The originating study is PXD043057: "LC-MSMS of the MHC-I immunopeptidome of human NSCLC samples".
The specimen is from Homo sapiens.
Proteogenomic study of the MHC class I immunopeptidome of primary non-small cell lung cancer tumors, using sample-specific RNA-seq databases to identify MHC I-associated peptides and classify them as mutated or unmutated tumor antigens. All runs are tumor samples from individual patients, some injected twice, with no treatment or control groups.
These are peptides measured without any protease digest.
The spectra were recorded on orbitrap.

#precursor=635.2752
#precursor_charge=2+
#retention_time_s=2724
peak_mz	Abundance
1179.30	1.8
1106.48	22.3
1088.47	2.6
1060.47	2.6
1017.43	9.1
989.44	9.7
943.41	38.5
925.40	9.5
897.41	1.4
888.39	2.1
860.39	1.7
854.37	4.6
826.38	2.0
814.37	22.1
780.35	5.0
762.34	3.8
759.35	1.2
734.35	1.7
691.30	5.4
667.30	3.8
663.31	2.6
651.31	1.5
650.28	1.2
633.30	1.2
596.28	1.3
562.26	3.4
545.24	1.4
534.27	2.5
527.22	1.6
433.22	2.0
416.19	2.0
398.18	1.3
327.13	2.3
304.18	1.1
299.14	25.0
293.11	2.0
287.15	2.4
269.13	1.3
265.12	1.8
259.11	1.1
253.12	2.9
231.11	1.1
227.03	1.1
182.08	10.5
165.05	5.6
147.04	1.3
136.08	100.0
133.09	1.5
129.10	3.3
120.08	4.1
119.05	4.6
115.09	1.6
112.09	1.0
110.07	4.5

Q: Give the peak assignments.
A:
182.08 y1 +Y
253.12 y2 +A
667.30 y5 +REE
814.37 y6 +F
943.41 y7 +E
1106.48 y8 +Y
327.13 b2 +YY
759.35 b5 +EFR
888.39 b6 +E
1017.43 b7 +E
1088.47 b8 +A
650.28 y5-NH3
925.40 y7-H2O
299.14 a2
860.39 a6
989.44 a7
1060.47 a8
265.12 int. YE-CO
293.11 int. YE
304.18 int. FR
433.22 int. EFR
562.26 int. EFRE
596.28 int. YEFR
112.09 imm. R-NH3
120.08 imm. F
136.08 imm. Y

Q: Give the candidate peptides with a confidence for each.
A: YYEFREEAY (0.99)